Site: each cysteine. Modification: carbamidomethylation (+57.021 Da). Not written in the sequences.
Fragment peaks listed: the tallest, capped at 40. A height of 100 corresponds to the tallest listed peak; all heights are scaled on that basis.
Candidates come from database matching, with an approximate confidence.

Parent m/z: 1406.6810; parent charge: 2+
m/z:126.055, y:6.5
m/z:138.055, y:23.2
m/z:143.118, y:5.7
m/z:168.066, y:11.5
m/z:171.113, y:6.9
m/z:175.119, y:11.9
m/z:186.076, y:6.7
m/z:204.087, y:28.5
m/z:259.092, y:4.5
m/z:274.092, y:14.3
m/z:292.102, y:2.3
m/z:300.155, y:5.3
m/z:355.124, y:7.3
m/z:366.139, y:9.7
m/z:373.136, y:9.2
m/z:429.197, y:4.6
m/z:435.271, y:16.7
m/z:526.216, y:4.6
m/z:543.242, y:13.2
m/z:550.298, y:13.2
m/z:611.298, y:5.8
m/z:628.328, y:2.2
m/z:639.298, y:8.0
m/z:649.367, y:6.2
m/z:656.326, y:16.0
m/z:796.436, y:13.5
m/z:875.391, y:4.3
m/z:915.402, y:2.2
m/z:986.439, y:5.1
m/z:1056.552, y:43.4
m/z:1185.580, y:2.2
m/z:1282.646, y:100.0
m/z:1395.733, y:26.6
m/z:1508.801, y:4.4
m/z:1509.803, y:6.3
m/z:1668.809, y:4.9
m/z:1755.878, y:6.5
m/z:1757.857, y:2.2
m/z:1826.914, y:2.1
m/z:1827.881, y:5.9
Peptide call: AVEENIGSDAASCILPEPYFVDFLR
Certainty: 99%
Lower-ranked matches: n/a
Modified residues: only the fixed ones
Theoretical neutral mass: 2811.3425 Da
Cleavages seen: 17 of 24
Organism: Homo sapiens
Observed mass: 2811.347 Da
Order not shown by the fragments: A1-V2, G7-D9, S12-C13, P16-E17, P18-Y19, F23-L24
Annotation: a2 at 143.118; b2 at 171.113; y1 at 175.119; internal-EE at 259.092; b3 at 300.155; internal-EEN-H2O at 355.124; internal-EEN at 373.136; b4 at 429.197; y3 at 435.271; b5-NH3 at 526.216; b5 at 543.242; y4 at 550.298; a6 at 628.328; b6-NH3 at 639.298; y5 at 649.367; b6 at 656.326; y6 at 796.436; b9 at 915.402; b10 at 986.439; y8 at 1056.552; y10 at 1282.646; y11 at 1395.733; y12 at 1508.801; y12 isotope at 1509.803; y14 at 1755.878; y15 at 1826.914

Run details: The sample was obtained from Homo sapiens. Recorded for this sample: material: ejaculated spermatozoa. Protease: trypsin. Fragmentation was carried out by HCD.